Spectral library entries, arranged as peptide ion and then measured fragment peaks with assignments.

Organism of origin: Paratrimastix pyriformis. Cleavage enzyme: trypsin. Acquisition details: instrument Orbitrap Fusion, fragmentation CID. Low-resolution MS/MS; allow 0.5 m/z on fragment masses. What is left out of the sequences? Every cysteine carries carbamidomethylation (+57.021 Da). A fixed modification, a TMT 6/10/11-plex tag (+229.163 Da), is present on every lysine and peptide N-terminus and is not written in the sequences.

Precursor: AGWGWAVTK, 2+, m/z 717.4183
Mz 230.2 Int 0.35
Mz 231.1 Int 0.01
Mz 273.2 Int 0.08 "a1"
Mz 301.3 Int 0.23 "b1"
Mz 301.9 Int 0.02
Mz 330.3 Int 0.03 "a2"
Mz 358.3 Int 0.28 "b2"
Mz 359.2 Int 0.02
Mz 375.2 Int 0.01
Mz 376.3 Int 0.37 "y1"
Mz 428.5 Int 0.02
Mz 433.4 Int 0.02
Mz 459.3 Int 0.03 "y2-H2O"
Mz 476.2 Int 0.02
Mz 477.3 Int 0.80 "y2"
Mz 478.4 Int 0.05 "y2 isotope"
Mz 500.3 Int 0.02
Mz 515.7 Int 0.04
Mz 516.3 Int 0.41 "a3"
Mz 517.3 Int 0.02
Mz 530.0 Int 0.02
Mz 543.6 Int 0.03
Mz 544.2 Int 0.54 "b3"
Mz 545.1 Int 0.03 "b3 isotope"
Mz 557.9 Int 0.02
Mz 558.6 Int 0.02
Mz 573.0 Int 0.02
Mz 576.3 Int 0.50 "y3"
Mz 577.5 Int 0.02 "y3 isotope"
Mz 601.3 Int 0.48 "b4"
Mz 619.1 Int 0.03
Mz 638.3 Int 0.03
Mz 639.4 Int 0.08
Mz 640.6 Int 0.03
Mz 643.8 Int 0.06
Mz 646.3 Int 0.03
Mz 647.4 Int 0.66 "y4"
Mz 648.5 Int 0.04 "y4 isotope"
Mz 649.6 Int 0.02
Mz 670.2 Int 0.02
Mz 676.2 Int 0.02
Mz 686.5 Int 0.03
Mz 694.4 Int 0.04
Mz 695.4 Int 0.27
Mz 699.3 Int 0.02
Mz 701.7 Int 0.01
Mz 707.0 Int 0.02
Mz 708.4 Int 0.35 "prec-H2O++"
Mz 729.3 Int 0.02
Mz 750.6 Int 0.02
Mz 754.3 Int 0.02
Mz 759.4 Int 0.25 "a5"
Mz 760.4 Int 0.06
Mz 786.4 Int 0.01
Mz 787.4 Int 0.50 "b5"
Mz 789.2 Int 0.02
Mz 805.3 Int 0.01
Mz 830.5 Int 0.07 "a6"
Mz 832.9 Int 0.02
Mz 833.6 Int 0.39 "y5"
Mz 837.9 Int 0.02
Mz 857.4 Int 0.02
Mz 858.5 Int 0.59 "b6"
Mz 859.9 Int 0.02
Mz 889.8 Int 0.05
Mz 890.6 Int 1.00 "y6"
Mz 893.0 Int 0.02
Mz 929.4 Int 0.03
Mz 956.6 Int 0.02
Mz 957.4 Int 0.57 "b7"
Mz 958.3 Int 0.10 "b7 isotope"
Mz 959.4 Int 0.04
Mz 1014.7 Int 0.08
Mz 1030.6 Int 0.03 "a8"
Mz 1040.4 Int 0.06
Mz 1041.2 Int 0.01
Mz 1049.5 Int 0.01
Mz 1058.6 Int 0.31 "b8"
Mz 1059.4 Int 0.04 "b8 isotope"
Mz 1075.5 Int 0.02
Mz 1076.5 Int 0.36 "y7"
Mz 1077.4 Int 0.04 "y7 isotope"
Mz 1078.2 Int 0.02
Mz 1133.8 Int 0.62 "y8"
Mz 1135.6 Int 0.03
Mz 1204.7 Int 0.29
Mz 1205.6 Int 0.02
Mz 1235.6 Int 0.02
Mz 1242.0 Int 0.02
Mz 1243.7 Int 0.02
Mz 1248.7 Int 0.02
Mz 1258.7 Int 0.02
Mz 1259.6 Int 0.02
Mz 1261.7 Int 0.04
Mz 1262.5 Int 0.02
Mz 1275.8 Int 0.26
Mz 1276.7 Int 0.31
Mz 1277.7 Int 0.49
Mz 1278.8 Int 0.99
Mz 1280.0 Int 0.47
Chance of being right: 99%

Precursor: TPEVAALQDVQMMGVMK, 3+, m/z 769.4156
Mz 243.9 Int 0.02
Mz 331.2 Int 0.02 "b1"
Mz 364.4 Int 0.02
Mz 376.2 Int 0.33 "y1"
Mz 377.3 Int 0.09 "y1 isotope"
Mz 399.5 Int 0.03
Mz 447.3 Int 0.04
Mz 456.4 Int 0.08 "b7++"
Mz 463.2 Int 0.04
Mz 489.3 Int 0.04 "y2-H2O"
Mz 505.8 Int 0.02
Mz 506.5 Int 0.02
Mz 507.3 Int 0.50 "y2"
Mz 508.3 Int 0.13 "y2 isotope"
Mz 509.1 Int 0.02
Mz 527.9 Int 0.03
Mz 577.6 Int 0.06
Mz 578.3 Int 0.10
Mz 579.4 Int 0.03
Mz 584.3 Int 0.04
Mz 588.0 Int 0.02
Mz 606.5 Int 0.13 "y3"
Mz 607.6 Int 0.03 "y3 isotope"
Mz 626.0 Int 0.02
Mz 627.5 Int 0.23 "b10++"
Mz 628.5 Int 0.02
Mz 637.5 Int 0.02
Mz 640.2 Int 0.03
Mz 654.2 Int 0.04
Mz 655.1 Int 0.02
Mz 656.3 Int 0.02
Mz 657.4 Int 0.02
Mz 660.0 Int 0.02
Mz 663.3 Int 0.30 "y4"
Mz 664.4 Int 0.07 "y4 isotope"
Mz 673.3 Int 0.03
Mz 679.0 Int 0.02
Mz 682.8 Int 0.04
Mz 684.0 Int 0.04
Mz 691.5 Int 0.07
Mz 695.6 Int 0.05
Mz 707.8 Int 0.04
Mz 716.1 Int 0.02
Mz 721.1 Int 0.05
Mz 725.9 Int 0.04
Mz 727.3 Int 0.05 "b5"
Mz 728.3 Int 0.02 "b5 isotope"
Mz 730.0 Int 0.02
Mz 731.1 Int 0.03
Mz 734.3 Int 0.02
Mz 736.8 Int 0.03
Mz 737.9 Int 0.04
Mz 742.8 Int 0.02
Mz 748.5 Int 0.05
Mz 752.0 Int 0.06
Mz 755.0 Int 0.02 "y11++"
Mz 756.7 Int 0.38 "b12++"
Mz 757.6 Int 0.56
Mz 759.1 Int 0.04
Mz 760.2 Int 0.03
Mz 761.0 Int 0.03
Mz 792.4 Int 0.03
Mz 794.5 Int 0.12 "y5"
Mz 795.4 Int 0.03 "y5 isotope"
Mz 796.2 Int 0.02
Mz 798.5 Int 0.08 "b6"
Mz 799.5 Int 0.03 "b6 isotope"
Mz 803.3 Int 0.03
Mz 818.9 Int 0.05
Mz 822.6 Int 0.29 "b13++"
Mz 842.4 Int 0.03
Mz 851.1 Int 0.44 "b14++"
Mz 852.3 Int 0.04
Mz 856.6 Int 0.03
Mz 857.4 Int 0.03
Mz 867.3 Int 0.02
Mz 886.0 Int 0.02
Mz 887.0 Int 0.04
Mz 897.8 Int 0.02
Mz 900.8 Int 1.00 "b15++"
Mz 911.5 Int 0.04 "b7"
Mz 912.6 Int 0.03
Mz 922.5 Int 0.03
Mz 923.4 Int 0.02
Mz 925.4 Int 0.06 "y6"
Mz 926.5 Int 0.05
Mz 945.6 Int 0.02
Mz 957.2 Int 0.06
Mz 958.0 Int 0.17
Mz 965.8 Int 0.04
Mz 966.4 Int 0.20 "b16++"
Mz 967.2 Int 0.06
Mz 974.4 Int 0.02
Mz 1039.5 Int 0.03 "b8"
Mz 1040.4 Int 0.02 "b8 isotope"
Mz 1053.6 Int 0.04 "y7"
Mz 1054.5 Int 0.03 "y7 isotope"
Mz 1253.8 Int 0.05
Mz 1254.9 Int 0.03
Mz 1382.7 Int 0.04
Chance of being right: 99%